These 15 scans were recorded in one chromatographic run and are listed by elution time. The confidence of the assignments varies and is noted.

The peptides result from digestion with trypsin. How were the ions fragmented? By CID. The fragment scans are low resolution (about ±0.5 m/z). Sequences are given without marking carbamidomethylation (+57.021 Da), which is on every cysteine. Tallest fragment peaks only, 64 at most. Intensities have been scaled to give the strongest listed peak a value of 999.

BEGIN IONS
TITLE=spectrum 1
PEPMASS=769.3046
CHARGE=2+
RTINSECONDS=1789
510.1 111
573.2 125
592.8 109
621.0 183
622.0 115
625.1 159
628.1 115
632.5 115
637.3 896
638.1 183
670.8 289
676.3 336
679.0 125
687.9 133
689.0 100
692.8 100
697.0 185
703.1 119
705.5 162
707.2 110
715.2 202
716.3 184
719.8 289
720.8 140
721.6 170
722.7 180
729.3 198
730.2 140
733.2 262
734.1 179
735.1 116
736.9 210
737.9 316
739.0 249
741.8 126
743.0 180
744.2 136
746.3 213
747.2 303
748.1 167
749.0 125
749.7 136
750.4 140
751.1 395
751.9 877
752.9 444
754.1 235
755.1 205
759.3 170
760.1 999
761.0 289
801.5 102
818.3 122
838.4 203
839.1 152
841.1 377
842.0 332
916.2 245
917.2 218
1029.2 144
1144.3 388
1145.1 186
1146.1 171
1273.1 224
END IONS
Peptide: YTEN[+0.9840]GMSEDEAYK
Confidence: 0.98
Runners-up: nothing close
Theoretical neutral mass: 1536.5926 Da
Mass error: +1.3 ppm
Intensity explained: 26%
Measured neutral mass: 1536.595 Da
Peak assignments: {"510.1": "y4", "625.1": "y5", "841.1": "y7", "1029.2": "y9", "1144.3": "y10", "1273.1": "y11", "637.3": "y11(2+)", "697.0": "b6", "679.0": "b6-H2O", "760.1": "prec-H2O(2+)", "1145.1": "y10+i"}

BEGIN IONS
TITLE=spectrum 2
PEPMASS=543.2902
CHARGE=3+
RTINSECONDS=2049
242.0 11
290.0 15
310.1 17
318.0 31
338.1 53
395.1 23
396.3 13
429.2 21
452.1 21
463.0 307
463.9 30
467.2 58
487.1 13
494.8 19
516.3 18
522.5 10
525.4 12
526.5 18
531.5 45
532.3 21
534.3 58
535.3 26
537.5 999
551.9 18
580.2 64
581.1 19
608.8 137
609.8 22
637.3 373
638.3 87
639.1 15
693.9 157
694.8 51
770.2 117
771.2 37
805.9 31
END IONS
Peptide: QLLGGGANVVNHGYTK
Confidence: 0.90
Runners-up: nothing close
Theoretical neutral mass: 1626.8478 Da
Mass error: +0.6 ppm
Intensity explained: 68%
Measured neutral mass: 1626.849 Da
Cleavage: one end was not made by the enzyme
Peak assignments: {"608.8": "y12(2+)", "637.3": "y13(2+)", "693.9": "y14(2+)", "463.0": "y14(3+)", "338.1": "b3-NH3", "537.5": "prec-H2O(3+)"}

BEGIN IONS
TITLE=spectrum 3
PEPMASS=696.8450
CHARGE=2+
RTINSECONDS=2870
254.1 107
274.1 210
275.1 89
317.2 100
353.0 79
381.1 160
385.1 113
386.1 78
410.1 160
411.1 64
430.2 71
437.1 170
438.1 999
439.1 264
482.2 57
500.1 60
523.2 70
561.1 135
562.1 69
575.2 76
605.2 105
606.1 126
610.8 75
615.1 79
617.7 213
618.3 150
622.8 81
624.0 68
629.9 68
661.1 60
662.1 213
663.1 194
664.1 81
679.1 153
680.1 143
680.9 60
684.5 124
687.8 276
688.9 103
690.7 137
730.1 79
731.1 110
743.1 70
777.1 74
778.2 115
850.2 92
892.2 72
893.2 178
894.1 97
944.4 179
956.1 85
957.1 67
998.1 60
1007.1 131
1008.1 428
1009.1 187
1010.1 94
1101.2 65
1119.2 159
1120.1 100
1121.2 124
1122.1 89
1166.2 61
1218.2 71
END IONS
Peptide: ASLLDDDGPAYVR with an M+1 precursor
Confidence: 0.99
Runners-up: nothing close
Theoretical neutral mass: 1390.6729 Da
Intensity explained: 29%
Measured neutral mass: 1391.675 Da (M+1 peak)
Peak assignments: {"274.1": "y2", "437.1": "y3", "605.2": "y5", "662.1": "y6", "777.1": "y7", "892.2": "y8", "1007.1": "y9", "385.1": "b4", "500.1": "b5", "615.1": "b6", "730.1": "b7", "438.1": "y8-H2O(2+)", "254.1": "b3-H2O", "482.2": "b5-H2O"}

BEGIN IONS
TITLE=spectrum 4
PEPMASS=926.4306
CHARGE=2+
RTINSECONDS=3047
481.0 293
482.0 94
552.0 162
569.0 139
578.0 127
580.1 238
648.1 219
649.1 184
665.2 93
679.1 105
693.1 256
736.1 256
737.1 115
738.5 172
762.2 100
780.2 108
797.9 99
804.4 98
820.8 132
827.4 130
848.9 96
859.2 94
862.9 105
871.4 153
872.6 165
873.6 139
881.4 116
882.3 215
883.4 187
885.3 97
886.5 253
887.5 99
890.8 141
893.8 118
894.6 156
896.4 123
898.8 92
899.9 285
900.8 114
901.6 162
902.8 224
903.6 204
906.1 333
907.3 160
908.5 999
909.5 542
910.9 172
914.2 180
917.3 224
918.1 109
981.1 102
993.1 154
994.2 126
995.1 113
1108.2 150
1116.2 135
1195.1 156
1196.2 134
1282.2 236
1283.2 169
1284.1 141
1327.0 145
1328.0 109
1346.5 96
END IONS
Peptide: AGGAQAISAMAWGTSSCPK with an M+1 precursor
Confidence: 0.50
Runners-up: something else 0.50
Measured neutral mass: 1850.847 Da (M+1 peak)
Peak assignments: {"917.3": "prec-H2O(2+)"}

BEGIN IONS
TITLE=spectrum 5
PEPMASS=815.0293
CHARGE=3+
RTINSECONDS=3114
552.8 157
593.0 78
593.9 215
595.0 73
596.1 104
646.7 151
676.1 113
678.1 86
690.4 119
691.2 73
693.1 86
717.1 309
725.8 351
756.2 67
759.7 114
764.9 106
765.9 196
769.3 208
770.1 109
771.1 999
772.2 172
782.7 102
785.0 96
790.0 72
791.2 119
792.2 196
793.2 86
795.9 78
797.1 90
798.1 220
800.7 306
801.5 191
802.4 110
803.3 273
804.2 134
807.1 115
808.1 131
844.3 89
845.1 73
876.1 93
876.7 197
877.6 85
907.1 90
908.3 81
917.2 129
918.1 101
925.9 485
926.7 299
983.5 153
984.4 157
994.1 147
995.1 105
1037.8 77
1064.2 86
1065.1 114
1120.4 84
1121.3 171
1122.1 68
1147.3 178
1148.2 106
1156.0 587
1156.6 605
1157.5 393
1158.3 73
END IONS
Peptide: WLATDKEPYSTSASVDVDCNAN
Confidence: 0.99
Runners-up: nothing close
Theoretical neutral mass: 2442.0645 Da
Mass error: +0.6 ppm
Intensity explained: 25%
Measured neutral mass: 2442.066 Da
Cleavage: one end was not made by the enzyme
Peak assignments: {"593.0": "y5", "807.1": "y7", "552.8": "b9(2+)", "690.4": "b12(2+)", "725.8": "b13(2+)", "769.3": "b14(2+)", "876.7": "b16(2+)", "925.9": "b17(2+)", "983.5": "b18(2+)", "1156.0": "b21(2+)", "717.1": "b13-H2O(2+)"}

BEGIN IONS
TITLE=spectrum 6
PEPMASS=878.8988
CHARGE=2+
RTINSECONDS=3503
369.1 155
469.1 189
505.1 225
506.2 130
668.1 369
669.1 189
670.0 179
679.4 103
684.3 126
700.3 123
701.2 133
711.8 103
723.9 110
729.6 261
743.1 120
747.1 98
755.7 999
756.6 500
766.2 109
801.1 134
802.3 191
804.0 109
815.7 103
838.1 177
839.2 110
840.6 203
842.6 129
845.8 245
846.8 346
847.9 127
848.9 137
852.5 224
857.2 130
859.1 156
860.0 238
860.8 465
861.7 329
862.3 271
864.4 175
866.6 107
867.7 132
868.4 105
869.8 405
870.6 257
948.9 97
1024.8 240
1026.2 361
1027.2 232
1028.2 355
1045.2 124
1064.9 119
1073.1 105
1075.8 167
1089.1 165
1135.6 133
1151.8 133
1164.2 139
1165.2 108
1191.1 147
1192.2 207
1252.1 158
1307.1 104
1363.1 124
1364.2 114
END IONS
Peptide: FVFGDYM[+15.9949]NVYTEQK
Confidence: 0.40
Runners-up: something else 0.60
Measured neutral mass: 1755.783 Da
Peak assignments: {"505.1": "y4", "668.1": "y5", "1028.2": "y8", "755.7": "y12(2+)", "701.2": "a6", "869.8": "prec-H2O(2+)", "669.1": "y5+i"}

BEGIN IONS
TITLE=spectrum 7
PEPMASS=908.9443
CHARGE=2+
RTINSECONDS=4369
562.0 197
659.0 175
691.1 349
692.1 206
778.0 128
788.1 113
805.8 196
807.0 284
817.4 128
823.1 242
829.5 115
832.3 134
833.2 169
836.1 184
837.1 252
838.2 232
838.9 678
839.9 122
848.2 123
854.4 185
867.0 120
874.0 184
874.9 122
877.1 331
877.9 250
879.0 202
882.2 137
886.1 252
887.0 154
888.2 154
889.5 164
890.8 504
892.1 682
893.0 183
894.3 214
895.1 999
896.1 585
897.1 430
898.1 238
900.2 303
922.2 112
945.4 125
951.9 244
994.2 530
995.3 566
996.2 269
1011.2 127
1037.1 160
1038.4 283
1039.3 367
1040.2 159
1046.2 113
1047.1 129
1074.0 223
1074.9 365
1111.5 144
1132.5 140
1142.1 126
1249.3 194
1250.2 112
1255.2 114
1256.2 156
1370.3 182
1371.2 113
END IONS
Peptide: FGELDNFVGFSDVTAAK
Confidence: 0.35
Runners-up: something else 0.65
Measured neutral mass: 1815.874 Da
Peak assignments: {"691.1": "y7", "895.1": "y9", "994.2": "y10", "1370.3": "y13", "562.0": "b5", "823.1": "b7", "922.2": "b8", "659.0": "b6-NH3", "900.2": "prec-H2O(2+)", "692.1": "y7+i", "896.1": "y9+i", "1371.2": "y13+i"}

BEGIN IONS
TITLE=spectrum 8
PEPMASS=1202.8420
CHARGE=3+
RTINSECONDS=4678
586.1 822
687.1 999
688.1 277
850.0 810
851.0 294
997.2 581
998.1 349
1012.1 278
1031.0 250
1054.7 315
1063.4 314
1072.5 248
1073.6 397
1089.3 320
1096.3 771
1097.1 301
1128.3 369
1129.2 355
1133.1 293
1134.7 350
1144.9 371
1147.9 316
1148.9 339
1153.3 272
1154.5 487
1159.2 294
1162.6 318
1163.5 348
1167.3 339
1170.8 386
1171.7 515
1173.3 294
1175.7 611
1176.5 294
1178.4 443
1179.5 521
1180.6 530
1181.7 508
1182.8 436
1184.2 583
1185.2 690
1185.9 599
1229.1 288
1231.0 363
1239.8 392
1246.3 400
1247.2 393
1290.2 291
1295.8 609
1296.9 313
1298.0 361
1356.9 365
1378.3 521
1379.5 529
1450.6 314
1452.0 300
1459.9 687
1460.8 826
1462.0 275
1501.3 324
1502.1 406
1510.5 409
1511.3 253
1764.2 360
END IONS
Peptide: DWPGTGSFYGNYDSGGECGVAAQTMFYTPAENR with an M+1 precursor
Confidence: 0.90
Runners-up: nothing close
Theoretical neutral mass: 3604.4936 Da
Intensity explained: 31%
Measured neutral mass: 3605.504 Da (M+1 peak)
Peak assignments: {"586.1": "y5", "687.1": "y6", "850.0": "y7", "997.2": "y8", "1128.3": "y9", "1229.1": "y10", "1073.6": "y20(2+)", "1298.0": "y24(2+)", "1379.5": "y25(2+)", "1089.3": "b21(2+)", "1239.8": "b24(2+)", "1378.3": "b26(2+)", "1459.9": "b27(2+)", "1510.5": "b28(2+)", "688.1": "y6+i", "851.0": "y7+i", "998.1": "y8+i"}

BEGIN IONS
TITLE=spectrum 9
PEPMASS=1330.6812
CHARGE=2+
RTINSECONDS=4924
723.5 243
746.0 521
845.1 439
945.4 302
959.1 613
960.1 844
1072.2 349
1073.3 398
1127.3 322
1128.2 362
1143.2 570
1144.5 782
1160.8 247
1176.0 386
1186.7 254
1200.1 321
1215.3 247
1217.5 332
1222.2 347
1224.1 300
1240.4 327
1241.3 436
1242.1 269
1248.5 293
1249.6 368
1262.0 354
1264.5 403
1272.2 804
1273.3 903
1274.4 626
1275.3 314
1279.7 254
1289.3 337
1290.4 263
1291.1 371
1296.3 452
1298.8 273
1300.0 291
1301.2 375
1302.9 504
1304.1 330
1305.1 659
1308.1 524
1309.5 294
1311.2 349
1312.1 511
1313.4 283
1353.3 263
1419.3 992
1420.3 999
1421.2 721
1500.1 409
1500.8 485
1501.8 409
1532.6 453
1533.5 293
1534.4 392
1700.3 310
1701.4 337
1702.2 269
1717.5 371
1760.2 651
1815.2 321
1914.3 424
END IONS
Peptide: IIETAGDNEALLFEALNVNDEIQK with an M+1 precursor
Confidence: 0.70
Runners-up: IIETAGDNEALLFEALNINDEVQK with an M+1 precursor 0.10; something else 0.20
Measured neutral mass: 2659.348 Da (M+1 peak)
Peak assignments, taking the likeliest candidate: {"746.0": "y6", "845.1": "y7", "959.1": "y8", "1072.2": "y9", "1143.2": "y10", "1272.2": "y11", "1419.3": "y12", "1532.6": "y13", "1273.3": "y23(2+)", "1127.3": "b11", "1240.4": "b12", "1420.3": "y12+i", "1533.5": "y13+i"}

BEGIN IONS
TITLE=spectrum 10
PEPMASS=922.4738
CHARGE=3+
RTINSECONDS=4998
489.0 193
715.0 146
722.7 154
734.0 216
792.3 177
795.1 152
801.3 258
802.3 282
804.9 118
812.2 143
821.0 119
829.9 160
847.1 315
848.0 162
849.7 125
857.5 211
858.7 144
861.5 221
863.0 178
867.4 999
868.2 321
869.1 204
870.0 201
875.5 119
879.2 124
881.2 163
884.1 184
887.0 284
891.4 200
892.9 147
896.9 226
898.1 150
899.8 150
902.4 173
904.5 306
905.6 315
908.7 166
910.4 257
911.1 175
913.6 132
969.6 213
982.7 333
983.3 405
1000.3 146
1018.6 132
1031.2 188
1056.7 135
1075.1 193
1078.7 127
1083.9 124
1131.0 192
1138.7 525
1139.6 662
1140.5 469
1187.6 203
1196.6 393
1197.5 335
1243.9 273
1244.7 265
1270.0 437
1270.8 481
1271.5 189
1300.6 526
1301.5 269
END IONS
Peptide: LLFDPEQNDEHIGILDDPSKPIIF
Confidence: 0.99
Runners-up: nothing close
Theoretical neutral mass: 2764.3960 Da
Mass error: +1.3 ppm
Intensity explained: 17%
Measured neutral mass: 2764.400 Da
Cleavage: one end was not made by the enzyme
Peak assignments: {"801.3": "y7", "1196.6": "y21(2+)", "1270.0": "y22(2+)", "983.3": "b17(2+)", "1075.1": "b19(2+)", "1300.6": "b23(2+)", "847.1": "y22(3+) or y15(2+)", "1187.6": "b21(2+) or y21-H2O(2+)"}

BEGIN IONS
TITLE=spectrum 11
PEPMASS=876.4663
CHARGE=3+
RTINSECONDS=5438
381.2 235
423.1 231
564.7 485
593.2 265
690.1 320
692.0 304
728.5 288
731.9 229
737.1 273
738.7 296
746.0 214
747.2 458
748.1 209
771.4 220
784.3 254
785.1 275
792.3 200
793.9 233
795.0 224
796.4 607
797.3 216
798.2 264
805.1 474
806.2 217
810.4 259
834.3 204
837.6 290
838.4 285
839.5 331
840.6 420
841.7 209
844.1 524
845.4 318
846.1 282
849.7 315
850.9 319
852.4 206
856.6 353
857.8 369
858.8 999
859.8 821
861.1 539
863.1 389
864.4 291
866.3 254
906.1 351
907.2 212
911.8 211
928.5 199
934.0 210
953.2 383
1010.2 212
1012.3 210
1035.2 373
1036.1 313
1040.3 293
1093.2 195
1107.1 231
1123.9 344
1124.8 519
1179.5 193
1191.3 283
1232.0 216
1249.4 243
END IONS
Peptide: AGEALGLDLLSNPELVETDPVISFK
Confidence: 0.90
Runners-up: nothing close
Theoretical neutral mass: 2626.3742 Da
Mass error: +1.1 ppm
Intensity explained: 32%
Measured neutral mass: 2626.377 Da
Cleavage: one end was not made by the enzyme
Peak assignments: {"381.2": "y3", "593.2": "y5", "690.1": "y6", "805.1": "y7", "906.1": "y8", "1035.2": "y9", "737.1": "y13(2+)", "837.6": "y15(2+)", "1093.2": "y20(2+)", "953.2": "b10", "1040.3": "b11", "747.2": "b15(2+)", "861.1": "b17(2+)", "911.8": "b18(2+)", "1123.9": "b22(2+)", "852.4": "b17-H2O(2+)", "1232.0": "b24-H2O(2+)", "1012.3": "a11", "806.2": "y7+i", "907.2": "y8+i", "1036.1": "y9+i"}

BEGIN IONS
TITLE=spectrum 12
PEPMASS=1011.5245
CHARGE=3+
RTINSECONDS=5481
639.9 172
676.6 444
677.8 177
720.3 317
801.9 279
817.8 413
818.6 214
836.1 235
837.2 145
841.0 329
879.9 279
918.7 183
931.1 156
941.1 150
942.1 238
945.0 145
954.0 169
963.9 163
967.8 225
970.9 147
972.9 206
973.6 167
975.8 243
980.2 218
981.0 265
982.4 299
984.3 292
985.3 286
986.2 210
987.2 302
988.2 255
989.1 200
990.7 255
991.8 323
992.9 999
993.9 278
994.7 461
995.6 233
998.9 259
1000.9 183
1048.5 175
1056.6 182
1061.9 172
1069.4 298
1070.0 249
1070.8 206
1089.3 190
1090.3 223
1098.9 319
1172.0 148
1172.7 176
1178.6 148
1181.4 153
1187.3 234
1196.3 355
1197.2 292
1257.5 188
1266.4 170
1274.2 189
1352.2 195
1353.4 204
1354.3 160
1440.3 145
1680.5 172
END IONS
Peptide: VLLDTFFGPPSVGVYSPSVQSTLYQMAK with an M+1 precursor
Confidence: 0.85
Runners-up: something else 0.15
Theoretical neutral mass: 3030.5412 Da
Intensity explained: 19%
Measured neutral mass: 3031.552 Da (M+1 peak)
Peak assignments: {"1069.4": "y9", "720.3": "y13(2+)", "801.9": "y14(2+)", "1070.0": "y20(2+)", "1098.9": "y21(2+)", "1172.0": "y22(2+)", "990.7": "b9", "982.4": "b19(2+)", "1196.3": "b23(2+)", "879.9": "y16(2+) or b17-H2O(2+)", "972.9": "y18(2+) or b19-H2O(2+)"}

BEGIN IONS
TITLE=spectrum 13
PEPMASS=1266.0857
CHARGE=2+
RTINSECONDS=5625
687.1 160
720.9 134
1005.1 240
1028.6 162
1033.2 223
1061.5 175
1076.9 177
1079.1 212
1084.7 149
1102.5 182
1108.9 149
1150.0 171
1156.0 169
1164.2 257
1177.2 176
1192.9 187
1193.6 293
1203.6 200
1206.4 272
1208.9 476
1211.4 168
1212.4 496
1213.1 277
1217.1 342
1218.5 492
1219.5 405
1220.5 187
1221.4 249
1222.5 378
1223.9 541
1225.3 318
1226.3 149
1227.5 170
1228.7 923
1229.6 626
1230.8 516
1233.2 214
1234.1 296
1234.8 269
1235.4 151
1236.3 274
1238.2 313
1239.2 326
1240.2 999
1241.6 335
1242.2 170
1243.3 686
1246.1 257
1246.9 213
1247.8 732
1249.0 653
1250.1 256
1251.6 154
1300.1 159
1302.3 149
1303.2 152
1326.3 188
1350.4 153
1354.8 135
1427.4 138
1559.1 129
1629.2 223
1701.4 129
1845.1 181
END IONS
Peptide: QFGGFVSDYEVAEEASQLQADLAG
Confidence: 0.55
Runners-up: something else 0.45
Measured neutral mass: 2530.157 Da
Peak assignments: {"1211.4": "b11-H2O", "1212.4": "b11-NH3", "1102.5": "y11 or a10"}

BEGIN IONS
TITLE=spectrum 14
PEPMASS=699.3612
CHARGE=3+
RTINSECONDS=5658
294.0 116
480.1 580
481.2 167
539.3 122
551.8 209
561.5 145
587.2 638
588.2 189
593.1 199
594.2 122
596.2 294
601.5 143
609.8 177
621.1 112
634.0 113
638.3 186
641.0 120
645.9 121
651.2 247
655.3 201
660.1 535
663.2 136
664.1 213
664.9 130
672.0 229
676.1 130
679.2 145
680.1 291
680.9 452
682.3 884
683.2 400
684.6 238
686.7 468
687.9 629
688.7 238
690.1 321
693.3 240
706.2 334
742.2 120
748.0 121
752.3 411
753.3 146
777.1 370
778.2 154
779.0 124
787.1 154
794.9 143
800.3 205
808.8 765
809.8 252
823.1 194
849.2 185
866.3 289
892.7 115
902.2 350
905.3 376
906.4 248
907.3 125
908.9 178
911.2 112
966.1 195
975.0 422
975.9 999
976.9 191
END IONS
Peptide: DEHPLAN[+0.9840]VAATAQALLDAFK
Confidence: 0.95
Runners-up: nothing close
Theoretical neutral mass: 2095.0586 Da
Mass error: +1.5 ppm
Intensity explained: 38%
Measured neutral mass: 2095.062 Da
Peak assignments: {"294.0": "y2", "480.1": "y4", "593.1": "y5", "706.2": "y6", "777.1": "y7", "905.3": "y8", "539.3": "y10(2+)", "663.2": "b6", "596.2": "b12(2+)", "752.3": "b15(2+)", "808.8": "b16(2+)", "866.3": "b17(2+)", "902.2": "b18(2+)", "975.9": "b19(2+)", "660.1": "b13(2+) or y13(2+)", "693.3": "prec-H2O(3+)", "481.2": "y4+i", "906.4": "y8+i"}

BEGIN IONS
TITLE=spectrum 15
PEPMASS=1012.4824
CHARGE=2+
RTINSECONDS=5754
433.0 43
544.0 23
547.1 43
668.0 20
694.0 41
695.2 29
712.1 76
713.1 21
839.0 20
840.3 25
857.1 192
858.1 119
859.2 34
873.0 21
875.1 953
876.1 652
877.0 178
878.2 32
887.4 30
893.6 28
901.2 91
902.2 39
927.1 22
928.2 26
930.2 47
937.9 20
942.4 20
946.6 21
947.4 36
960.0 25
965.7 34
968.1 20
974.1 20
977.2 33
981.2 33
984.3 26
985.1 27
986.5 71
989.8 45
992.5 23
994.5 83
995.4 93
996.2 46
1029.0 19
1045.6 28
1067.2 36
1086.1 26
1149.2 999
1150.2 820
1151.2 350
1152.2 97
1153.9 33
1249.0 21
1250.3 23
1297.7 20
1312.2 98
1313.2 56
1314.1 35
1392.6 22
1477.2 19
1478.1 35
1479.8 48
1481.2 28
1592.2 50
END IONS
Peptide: GLGGSGDPAYPGGPFFNPLGF
Confidence: 0.85
Runners-up: something else 0.15
Theoretical neutral mass: 2022.9476 Da
Mass error: +1.3 ppm
Intensity explained: 66%
Measured neutral mass: 2022.950 Da
Cleavage: one end was not made by the enzyme
Peak assignments: {"433.0": "y4", "547.1": "y5", "995.4": "y9", "1149.2": "y11", "544.0": "b7", "712.1": "b9", "875.1": "b10", "977.2": "y9-H2O", "857.1": "b10-H2O", "1312.2": "y12 or b15-H2O", "713.1": "b9+i", "858.1": "b10-H2O+i", "876.1": "b10+i", "1150.2": "y11+i"}